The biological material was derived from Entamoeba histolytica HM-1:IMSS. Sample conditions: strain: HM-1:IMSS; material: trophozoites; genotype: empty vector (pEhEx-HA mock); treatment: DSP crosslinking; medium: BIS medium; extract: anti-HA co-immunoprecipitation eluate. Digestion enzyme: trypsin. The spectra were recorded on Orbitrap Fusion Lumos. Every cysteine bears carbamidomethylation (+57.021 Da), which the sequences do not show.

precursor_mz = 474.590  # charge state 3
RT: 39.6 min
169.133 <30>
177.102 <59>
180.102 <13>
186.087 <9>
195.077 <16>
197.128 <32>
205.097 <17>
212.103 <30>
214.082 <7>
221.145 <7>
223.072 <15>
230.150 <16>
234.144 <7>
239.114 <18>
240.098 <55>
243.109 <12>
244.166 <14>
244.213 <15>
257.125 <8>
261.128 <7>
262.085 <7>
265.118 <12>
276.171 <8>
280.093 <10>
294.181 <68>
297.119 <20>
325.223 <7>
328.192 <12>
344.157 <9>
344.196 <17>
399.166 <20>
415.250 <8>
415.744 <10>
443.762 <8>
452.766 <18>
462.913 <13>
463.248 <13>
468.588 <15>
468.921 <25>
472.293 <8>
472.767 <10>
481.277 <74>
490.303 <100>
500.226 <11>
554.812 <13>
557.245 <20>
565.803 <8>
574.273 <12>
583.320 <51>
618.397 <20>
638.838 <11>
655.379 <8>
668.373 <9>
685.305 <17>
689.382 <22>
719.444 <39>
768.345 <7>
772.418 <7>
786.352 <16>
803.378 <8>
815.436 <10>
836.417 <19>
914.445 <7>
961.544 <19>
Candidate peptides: {"QQGFGGQTKPVFK": "near certain, 99%"}
Modifications: none | Elemental formula: C65H100N18O18 | Monoisotopic mass: 1420.7463 Da | Bond coverage: 9 of 12 | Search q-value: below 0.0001 | Protein: 60S ribosomal protein L44, putative (EHI_092120, C4LS99) | Position in protein: 45-57 | Organism: Entamoeba histolytica | Order not fixed by the main ion series: G6-Q7, F12-K13
Peak identities: internal GF-CO 177.10 | internal QG 186.09 | y3^2 197.13 | internal GF 205.10 | internal TK 230.15 | b2-H2O 239.11 | b2-NH3 240.10 | internal GGQ 243.11 | b2 257.13 | y2-H2O 276.17 | y2 294.18 | b3-NH3 297.12 | internal KPV 325.22 | internal GGQT 344.16 | internal PVF 344.20 | y7-H2O^2 415.25 | y7-NH3^2 415.74 | y8-H2O^2 443.76 | y8^2 452.77 | precursor-H2O^3 468.59 | precursor-H2O^3 iso1 468.92 | y4-H2O 472.29 | y9-NH3^2 472.77 | y9^2 481.28 | y4 490.30 | b5-H2O 500.23 | y10^2 554.81 | b6-H2O 557.25 | y11^2 583.32 | y5 618.40 | y12-NH3^2 638.84 | b7-H2O 685.31 | y6 719.44 | b8-H2O 786.35 | b9-H2O 914.45 | y9 961.54